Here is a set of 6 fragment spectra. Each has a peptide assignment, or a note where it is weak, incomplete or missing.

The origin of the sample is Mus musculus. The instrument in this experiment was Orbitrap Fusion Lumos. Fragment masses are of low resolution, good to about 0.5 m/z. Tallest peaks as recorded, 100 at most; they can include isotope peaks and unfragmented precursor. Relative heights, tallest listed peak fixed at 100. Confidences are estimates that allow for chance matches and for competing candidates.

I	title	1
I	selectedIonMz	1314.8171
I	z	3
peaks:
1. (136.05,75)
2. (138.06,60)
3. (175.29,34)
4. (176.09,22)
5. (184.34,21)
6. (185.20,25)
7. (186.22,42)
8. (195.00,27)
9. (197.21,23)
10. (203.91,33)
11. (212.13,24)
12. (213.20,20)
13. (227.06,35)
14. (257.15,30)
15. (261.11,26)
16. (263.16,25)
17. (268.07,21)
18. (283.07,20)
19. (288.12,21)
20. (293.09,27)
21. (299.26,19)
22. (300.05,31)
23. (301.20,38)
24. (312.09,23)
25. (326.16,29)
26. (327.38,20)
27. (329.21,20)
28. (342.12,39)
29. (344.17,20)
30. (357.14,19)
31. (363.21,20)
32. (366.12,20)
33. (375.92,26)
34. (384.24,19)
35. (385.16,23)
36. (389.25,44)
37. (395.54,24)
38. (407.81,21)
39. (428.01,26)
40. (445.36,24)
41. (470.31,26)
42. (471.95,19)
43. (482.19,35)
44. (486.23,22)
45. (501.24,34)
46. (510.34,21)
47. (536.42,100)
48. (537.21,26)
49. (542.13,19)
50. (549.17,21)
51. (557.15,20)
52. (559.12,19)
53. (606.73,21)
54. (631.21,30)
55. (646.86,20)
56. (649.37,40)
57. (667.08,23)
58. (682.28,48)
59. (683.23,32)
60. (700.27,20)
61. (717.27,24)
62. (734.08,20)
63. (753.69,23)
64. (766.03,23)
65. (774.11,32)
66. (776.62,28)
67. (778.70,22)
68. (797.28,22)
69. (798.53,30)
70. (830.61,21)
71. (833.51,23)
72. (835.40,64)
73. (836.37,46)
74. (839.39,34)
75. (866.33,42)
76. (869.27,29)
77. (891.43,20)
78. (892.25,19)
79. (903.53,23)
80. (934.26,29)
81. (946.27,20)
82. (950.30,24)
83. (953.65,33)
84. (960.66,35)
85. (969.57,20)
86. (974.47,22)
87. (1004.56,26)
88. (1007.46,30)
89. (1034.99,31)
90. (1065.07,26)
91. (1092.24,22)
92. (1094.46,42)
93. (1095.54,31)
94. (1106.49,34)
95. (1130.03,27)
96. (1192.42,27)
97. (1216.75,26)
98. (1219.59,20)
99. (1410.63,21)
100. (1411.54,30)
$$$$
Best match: unknown
Measured neutral mass: 3941.429 Da

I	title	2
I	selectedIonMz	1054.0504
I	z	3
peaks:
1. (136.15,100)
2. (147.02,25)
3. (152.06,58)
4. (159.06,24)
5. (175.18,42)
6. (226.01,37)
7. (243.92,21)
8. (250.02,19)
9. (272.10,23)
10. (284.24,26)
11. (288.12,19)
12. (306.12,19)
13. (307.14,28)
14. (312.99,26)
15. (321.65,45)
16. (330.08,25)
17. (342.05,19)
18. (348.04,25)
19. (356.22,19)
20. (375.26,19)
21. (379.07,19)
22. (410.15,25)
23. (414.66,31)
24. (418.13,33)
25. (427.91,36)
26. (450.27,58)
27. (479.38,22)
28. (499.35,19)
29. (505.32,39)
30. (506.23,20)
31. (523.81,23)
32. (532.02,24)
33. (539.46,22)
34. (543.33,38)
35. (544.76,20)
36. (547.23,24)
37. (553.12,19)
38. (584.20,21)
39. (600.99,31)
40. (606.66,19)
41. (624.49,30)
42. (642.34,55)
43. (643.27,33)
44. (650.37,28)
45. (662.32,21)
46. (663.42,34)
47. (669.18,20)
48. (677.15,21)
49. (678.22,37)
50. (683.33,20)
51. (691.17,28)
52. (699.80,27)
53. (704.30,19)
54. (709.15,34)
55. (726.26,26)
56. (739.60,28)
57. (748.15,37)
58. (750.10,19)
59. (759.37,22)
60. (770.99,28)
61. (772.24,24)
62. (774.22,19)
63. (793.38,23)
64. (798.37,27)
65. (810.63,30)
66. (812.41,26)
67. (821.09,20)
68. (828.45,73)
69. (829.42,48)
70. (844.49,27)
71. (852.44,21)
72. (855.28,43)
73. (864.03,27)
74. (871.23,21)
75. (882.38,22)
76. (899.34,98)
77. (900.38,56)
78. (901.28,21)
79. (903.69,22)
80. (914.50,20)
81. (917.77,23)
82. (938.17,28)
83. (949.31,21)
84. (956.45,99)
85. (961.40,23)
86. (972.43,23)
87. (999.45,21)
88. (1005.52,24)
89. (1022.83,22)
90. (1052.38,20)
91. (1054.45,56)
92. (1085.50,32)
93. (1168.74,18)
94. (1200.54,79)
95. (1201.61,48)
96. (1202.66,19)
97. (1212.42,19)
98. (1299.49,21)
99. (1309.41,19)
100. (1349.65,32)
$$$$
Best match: not identified
Measured neutral mass: 3159.129 Da

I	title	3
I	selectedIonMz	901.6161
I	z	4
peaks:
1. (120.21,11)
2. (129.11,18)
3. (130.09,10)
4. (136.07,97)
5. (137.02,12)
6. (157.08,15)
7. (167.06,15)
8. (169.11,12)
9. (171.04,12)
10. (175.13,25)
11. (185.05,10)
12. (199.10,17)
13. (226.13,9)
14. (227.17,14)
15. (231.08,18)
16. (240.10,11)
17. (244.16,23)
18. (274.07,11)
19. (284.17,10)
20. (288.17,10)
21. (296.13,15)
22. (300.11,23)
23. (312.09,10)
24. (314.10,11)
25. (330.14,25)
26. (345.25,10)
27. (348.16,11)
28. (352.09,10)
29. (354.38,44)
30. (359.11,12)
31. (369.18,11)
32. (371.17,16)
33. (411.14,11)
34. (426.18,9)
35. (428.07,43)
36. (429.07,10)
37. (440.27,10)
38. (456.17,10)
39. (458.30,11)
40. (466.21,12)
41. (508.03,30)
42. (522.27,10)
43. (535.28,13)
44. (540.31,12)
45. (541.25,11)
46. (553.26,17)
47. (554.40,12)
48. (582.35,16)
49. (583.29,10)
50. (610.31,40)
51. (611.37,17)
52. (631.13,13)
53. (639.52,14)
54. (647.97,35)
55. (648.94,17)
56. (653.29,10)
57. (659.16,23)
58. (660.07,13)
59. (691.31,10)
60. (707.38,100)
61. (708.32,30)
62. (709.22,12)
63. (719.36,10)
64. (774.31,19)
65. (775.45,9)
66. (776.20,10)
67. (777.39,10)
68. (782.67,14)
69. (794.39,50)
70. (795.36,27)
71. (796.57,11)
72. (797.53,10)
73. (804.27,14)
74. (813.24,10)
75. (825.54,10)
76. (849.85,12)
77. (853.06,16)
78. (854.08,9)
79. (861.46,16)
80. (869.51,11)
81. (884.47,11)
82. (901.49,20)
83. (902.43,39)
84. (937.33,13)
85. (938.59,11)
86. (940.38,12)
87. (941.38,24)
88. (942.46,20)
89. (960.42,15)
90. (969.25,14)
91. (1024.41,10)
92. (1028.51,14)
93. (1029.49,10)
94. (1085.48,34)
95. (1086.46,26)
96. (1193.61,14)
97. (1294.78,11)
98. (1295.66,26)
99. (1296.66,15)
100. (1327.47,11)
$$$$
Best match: NEDYHDYSSTDVS(ph)PEESPSEGLGSFSPGSYQR
Probability: 0.55
Runners-up: NEDYHDYSSTDVSPEES(ph)PSEGLGSFSPGSYQR - 0.25; NEDYHDYSS(ph)TDVSPEESPSEGLGSFSPGSYQR - 0.05
Source protein: Proton-coupled amino acid transporter 1 (Slc36a1, Q8K4D3) | Protein positions: 8-39 | Measured neutral mass: 3602.435 Da
Fragment assignments, taking the likeliest candidate:
mz,ion
175.13,y1 +R
466.21,y3 +YQ
553.26,y4 +S
610.31,y5 +G
707.38,y6 +P
354.38,y6^2
794.39,y7 +S
941.38,y8 +F
1028.51,y9 +S
1085.48,y10 +G
244.16,b2 +NE
359.11,b3 +D
522.27,b4 +Y
659.16,b5 +H
330.14,b5^2
774.31,b6 +D
937.33,b7 +Y
1024.41,b8 +S
1327.47,b11 +STD
157.08,y1-H2O
535.28,y4-H2O
226.13,b2-H2O
861.46,b15-H3PO4^2
120.21,imm F
136.07,imm Y
611.37,y5 M+1
708.32,y6 M+1
775.45,b6 M+1
795.36,y7 M+1
1029.49,y9 M+1
1086.46,y10 M+1

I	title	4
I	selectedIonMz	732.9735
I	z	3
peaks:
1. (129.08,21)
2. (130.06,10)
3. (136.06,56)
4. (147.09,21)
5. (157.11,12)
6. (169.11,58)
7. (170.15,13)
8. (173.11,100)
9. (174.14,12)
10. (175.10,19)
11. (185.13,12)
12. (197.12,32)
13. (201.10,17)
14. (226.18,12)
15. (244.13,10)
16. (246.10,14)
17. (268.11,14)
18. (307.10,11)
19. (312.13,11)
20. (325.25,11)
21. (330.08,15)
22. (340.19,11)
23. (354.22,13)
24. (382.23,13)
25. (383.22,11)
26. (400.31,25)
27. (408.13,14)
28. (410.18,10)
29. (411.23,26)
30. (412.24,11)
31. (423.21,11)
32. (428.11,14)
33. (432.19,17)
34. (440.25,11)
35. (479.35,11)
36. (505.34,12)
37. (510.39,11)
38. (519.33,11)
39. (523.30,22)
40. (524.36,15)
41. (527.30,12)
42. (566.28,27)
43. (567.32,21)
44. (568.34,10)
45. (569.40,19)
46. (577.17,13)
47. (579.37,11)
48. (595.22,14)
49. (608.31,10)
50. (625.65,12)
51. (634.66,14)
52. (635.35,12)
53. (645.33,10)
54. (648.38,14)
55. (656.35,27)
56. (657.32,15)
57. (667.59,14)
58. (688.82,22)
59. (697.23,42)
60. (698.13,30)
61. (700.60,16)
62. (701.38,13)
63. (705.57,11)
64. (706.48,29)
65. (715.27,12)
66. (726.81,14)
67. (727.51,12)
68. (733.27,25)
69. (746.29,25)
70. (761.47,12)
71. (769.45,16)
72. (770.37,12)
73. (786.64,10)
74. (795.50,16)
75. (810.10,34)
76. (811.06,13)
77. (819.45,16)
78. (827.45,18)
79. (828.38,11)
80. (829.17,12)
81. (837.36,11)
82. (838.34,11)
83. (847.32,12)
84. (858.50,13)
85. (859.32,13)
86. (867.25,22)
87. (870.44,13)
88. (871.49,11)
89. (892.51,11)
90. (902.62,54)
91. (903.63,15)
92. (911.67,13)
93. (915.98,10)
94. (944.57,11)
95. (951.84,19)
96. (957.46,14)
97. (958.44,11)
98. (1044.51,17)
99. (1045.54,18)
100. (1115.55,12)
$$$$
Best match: SIQGS(ph)S(ph)TSSSASSTLSHGEVK
Probability: 0.35
Runners-up: SIQGSST(ph)S(ph)SSASSTLSHGEVK - 0.15; SIQGS(ph)ST(ph)SSSASSTLSHGEVK - 0.15; SIQGSS(ph)T(ph)SSSASSTLSHGEVK - 0.10; something unlisted - 0.25
Measured neutral mass: 2195.899 Da
Fragment assignments, taking the likeliest candidate:
mz,ion
147.09,y1 +K
246.10,y2 +V
432.19,y4 +GE
569.40,y5 +H
656.35,y6 +S
769.45,y7 +L
870.44,y8 +T
957.46,y9 +S
1044.51,y10 +S
1115.55,y11 +A
645.33,y13^2 +SS
688.82,y14^2 +S
201.10,b2 +SI
577.17,b11^2
173.11,a2
700.60,precursor-H3PO4^3
657.32,y6 M+1
958.44,y9 M+1

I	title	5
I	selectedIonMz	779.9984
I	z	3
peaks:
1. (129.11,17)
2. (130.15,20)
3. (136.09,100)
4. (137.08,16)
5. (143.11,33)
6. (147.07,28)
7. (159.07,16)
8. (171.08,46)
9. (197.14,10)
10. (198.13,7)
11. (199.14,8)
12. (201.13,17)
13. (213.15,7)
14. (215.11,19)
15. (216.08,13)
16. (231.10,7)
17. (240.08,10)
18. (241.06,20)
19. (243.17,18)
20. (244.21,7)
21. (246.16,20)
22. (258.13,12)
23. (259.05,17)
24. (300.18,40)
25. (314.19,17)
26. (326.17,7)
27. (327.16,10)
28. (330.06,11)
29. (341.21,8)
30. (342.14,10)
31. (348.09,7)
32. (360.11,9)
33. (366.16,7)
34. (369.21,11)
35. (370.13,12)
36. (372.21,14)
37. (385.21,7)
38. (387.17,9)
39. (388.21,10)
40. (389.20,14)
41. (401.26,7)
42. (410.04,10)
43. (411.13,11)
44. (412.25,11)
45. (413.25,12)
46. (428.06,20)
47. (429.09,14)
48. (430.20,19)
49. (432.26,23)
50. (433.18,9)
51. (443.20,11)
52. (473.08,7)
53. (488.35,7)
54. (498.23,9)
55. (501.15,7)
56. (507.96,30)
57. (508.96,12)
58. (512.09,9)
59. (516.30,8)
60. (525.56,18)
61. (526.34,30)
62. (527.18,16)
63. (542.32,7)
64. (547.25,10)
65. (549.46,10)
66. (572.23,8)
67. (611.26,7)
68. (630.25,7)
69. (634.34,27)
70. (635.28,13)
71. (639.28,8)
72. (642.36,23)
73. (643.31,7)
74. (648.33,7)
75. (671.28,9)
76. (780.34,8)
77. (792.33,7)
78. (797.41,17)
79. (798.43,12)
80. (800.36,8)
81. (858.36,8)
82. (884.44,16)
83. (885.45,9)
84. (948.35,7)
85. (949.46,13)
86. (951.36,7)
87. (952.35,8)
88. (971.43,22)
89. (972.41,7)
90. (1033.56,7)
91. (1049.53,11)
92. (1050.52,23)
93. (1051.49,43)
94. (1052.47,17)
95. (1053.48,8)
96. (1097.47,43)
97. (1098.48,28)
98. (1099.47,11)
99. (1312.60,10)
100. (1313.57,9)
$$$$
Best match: VAELEEEQSQGS(ph)SSYSDWVK
Probability: 0.65
Runners-up: VAELEEEQSQGSS(ph)SYSDWVK - 0.25; VAELEEEQS(ph)QGSSSYSDWVK - 0.05
Source protein: Microtubule-associated protein 1A (Map1a, Q9QYR6) | Protein positions: 106-125 | Measured neutral mass: 2336.973 Da
Fragment assignments, taking the likeliest candidate:
mz,ion
147.07,y1 +K
246.16,y2 +V
432.26,y3 +W
547.25,y4 +D
634.34,y5 +S
797.41,y6 +Y
884.44,y7 +S
971.43,y8 +S
171.08,b2 +VA
300.18,b3 +E
413.25,b4 +L
542.32,b5 +E
671.28,b6 +E
800.36,b7 +E
572.23,b10^2 +QSQ
129.11,y1-H2O
1097.47,y10-H3PO4
549.46,y10-H3PO4^2
1312.60,y12-H3PO4
143.11,a2
385.21,a4
136.09,imm Y
159.07,imm W
433.18,y3 M+1
885.45,y7 M+1
972.41,y8 M+1
1098.48,y10-H3PO4 M+1
1313.57,y12-H3PO4 M+1

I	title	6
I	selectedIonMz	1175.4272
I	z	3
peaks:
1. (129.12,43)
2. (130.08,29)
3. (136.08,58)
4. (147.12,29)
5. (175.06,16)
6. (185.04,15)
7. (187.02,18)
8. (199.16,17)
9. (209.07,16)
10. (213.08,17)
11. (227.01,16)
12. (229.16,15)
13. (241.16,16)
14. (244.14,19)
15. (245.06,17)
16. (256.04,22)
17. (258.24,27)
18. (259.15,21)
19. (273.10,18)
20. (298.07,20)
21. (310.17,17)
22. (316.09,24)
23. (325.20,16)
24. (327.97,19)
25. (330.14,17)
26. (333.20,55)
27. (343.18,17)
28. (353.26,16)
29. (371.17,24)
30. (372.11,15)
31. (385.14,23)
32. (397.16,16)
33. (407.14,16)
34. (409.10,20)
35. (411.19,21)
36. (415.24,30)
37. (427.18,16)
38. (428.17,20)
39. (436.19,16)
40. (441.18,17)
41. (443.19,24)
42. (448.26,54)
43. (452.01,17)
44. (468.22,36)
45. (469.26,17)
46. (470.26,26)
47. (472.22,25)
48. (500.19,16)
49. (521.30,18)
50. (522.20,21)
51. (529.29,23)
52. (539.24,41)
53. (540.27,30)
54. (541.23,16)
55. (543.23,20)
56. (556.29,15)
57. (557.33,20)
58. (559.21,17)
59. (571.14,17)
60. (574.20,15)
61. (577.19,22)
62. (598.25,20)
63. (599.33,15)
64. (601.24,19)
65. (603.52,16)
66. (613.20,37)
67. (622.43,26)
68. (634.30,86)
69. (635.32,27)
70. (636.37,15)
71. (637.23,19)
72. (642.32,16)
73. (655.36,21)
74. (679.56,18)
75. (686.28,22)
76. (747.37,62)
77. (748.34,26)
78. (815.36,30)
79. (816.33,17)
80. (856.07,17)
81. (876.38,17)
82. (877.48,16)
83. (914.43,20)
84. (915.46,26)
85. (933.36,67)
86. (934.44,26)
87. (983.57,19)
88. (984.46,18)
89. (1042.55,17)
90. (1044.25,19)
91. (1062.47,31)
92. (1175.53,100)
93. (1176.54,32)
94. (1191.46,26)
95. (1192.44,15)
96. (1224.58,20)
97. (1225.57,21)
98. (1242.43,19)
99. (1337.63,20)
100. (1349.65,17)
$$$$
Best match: not identified
Measured neutral mass: 3523.260 Da